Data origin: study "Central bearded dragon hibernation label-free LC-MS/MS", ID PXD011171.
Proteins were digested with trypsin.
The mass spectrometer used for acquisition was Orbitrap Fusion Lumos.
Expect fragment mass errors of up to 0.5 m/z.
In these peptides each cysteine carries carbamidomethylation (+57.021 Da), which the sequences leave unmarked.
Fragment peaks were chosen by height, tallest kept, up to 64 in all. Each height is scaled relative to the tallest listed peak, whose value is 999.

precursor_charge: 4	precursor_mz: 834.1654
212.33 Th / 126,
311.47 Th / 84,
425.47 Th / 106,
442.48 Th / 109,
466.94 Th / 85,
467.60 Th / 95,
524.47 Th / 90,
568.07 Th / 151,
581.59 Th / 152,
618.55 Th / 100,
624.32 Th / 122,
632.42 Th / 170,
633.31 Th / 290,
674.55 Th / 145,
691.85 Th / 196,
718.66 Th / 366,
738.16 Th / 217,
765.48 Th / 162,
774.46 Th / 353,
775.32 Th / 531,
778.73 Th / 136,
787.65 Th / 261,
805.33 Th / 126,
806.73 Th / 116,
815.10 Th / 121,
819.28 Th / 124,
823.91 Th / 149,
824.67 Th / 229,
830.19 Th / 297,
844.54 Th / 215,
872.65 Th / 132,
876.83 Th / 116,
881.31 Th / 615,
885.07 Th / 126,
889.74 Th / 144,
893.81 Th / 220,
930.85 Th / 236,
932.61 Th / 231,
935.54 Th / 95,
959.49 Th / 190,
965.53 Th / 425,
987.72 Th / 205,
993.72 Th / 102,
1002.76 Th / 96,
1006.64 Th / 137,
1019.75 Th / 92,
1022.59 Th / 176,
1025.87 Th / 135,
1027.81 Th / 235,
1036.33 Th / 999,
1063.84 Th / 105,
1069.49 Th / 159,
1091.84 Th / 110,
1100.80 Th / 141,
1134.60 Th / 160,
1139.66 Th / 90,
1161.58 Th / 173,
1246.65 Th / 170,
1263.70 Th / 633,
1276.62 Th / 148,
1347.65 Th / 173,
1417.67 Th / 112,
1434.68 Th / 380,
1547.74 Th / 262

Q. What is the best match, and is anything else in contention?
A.
#1 KLSLPEHSNQEPNVNVLSADNDGSRAASQQK	99%

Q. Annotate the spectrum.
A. 466.94 (y9++), 524.47 (y10++), 568.07 (b10++), 632.42 (y6 or b11++), 674.55 (y13++), 738.16 (b13++), 765.48 (y15-H2O++), 774.46 (y15++), 787.65 (b14++), 805.33 (b7), 823.91 (y16++), 844.54 (b15++), 881.31 (y17++), 885.07 (b16-H2O++), 889.74 (y25+++), 930.85 (y18++), 932.61 (y9), 987.72 (y19++), 1002.76 (y28+++), 1006.64 (b9), 1036.33 (y20++), 1069.49 (y30+++), 1100.80 (y21++), 1134.60 (b10), 1161.58 (y11), 1246.65 (b11-NH3), 1263.70 (b11), 1276.62 (y12), 1347.65 (y13), 1417.67 (y14-NH3), 1434.68 (y14), 1547.74 (y15)

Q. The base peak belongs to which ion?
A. The peak at m/z 1036.33 is the ion y20++, which here means the last 20 residues (PNVNVLSADNDGSRAASQQK), charge 2+.

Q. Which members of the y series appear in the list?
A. y9, y10, y11, y12, y13, y14, y15, y16, y17, y18, y19, y20, y21, y25, y28 and y30.

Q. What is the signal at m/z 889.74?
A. m/z 889.74 represents y25+++, namely the last 25 residues (HSNQEPNVNVLSADNDGSRAASQQK), charge 3+.